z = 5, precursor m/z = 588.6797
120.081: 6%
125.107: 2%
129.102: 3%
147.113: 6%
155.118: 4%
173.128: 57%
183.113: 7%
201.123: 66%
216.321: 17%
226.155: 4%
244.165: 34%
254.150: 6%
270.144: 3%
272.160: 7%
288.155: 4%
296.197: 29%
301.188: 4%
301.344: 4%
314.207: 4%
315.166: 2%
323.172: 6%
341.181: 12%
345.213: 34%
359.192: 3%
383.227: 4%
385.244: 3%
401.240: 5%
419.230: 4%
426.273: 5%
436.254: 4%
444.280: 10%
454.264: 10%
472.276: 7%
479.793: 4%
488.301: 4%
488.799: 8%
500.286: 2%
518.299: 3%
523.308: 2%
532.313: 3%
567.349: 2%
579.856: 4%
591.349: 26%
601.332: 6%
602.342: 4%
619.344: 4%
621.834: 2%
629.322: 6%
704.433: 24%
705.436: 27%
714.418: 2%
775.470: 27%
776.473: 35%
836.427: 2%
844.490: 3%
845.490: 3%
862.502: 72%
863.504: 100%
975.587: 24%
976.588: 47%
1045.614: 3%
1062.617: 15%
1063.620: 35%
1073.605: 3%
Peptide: SIETMHMEYFEEAVNYLRSHPEVK
Confidence in the match: 60%
Peak labels:
120.081: 6% F immonium
125.107: 2% n/a
129.102: 3% y1-H2O
147.113: 6% y1
155.118: 4% n/a
173.128: 57% a2
183.113: 7% b2-H2O
201.123: 66% b2
216.321: 17% n/a
226.155: 4% n/a
244.165: 34% n/a
254.150: 6% n/a
270.144: 3% n/a
272.160: 7% n/a
288.155: 4% n/a
296.197: 29% n/a
301.188: 4% n/a
301.344: 4% n/a
314.207: 4% n/a
315.166: 2% n/a
323.172: 6% n/a
341.181: 12% n/a
345.213: 34% n/a
359.192: 3% n/a
383.227: 4% n/a
385.244: 3% n/a
401.240: 5% n/a
419.230: 4% n/a
426.273: 5% n/a
436.254: 4% n/a
444.280: 10% n/a
454.264: 10% y4-H2O
472.276: 7% y4
479.793: 4% n/a
488.301: 4% n/a
488.799: 8% n/a
500.286: 2% n/a
518.299: 3% n/a
523.308: 2% n/a
532.313: 3% n/a
567.349: 2% n/a
579.856: 4% n/a
591.349: 26% n/a
601.332: 6% n/a
602.342: 4% n/a
619.344: 4% n/a
621.834: 2% y10^2
629.322: 6% n/a
704.433: 24% n/a
705.436: 27% n/a
714.418: 2% n/a
775.470: 27% n/a
776.473: 35% n/a
836.427: 2% n/a
844.490: 3% n/a
845.490: 3% n/a
862.502: 72% n/a
863.504: 100% n/a
975.587: 24% n/a
976.588: 47% n/a
1045.614: 3% n/a
1062.617: 15% n/a
1063.620: 35% n/a
1073.605: 3% n/a

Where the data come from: In terms of species, the sample is from Mus musculus. Cleavage enzyme: trypsin. Spectra from Q Exactive HF, fragmentation method HCD.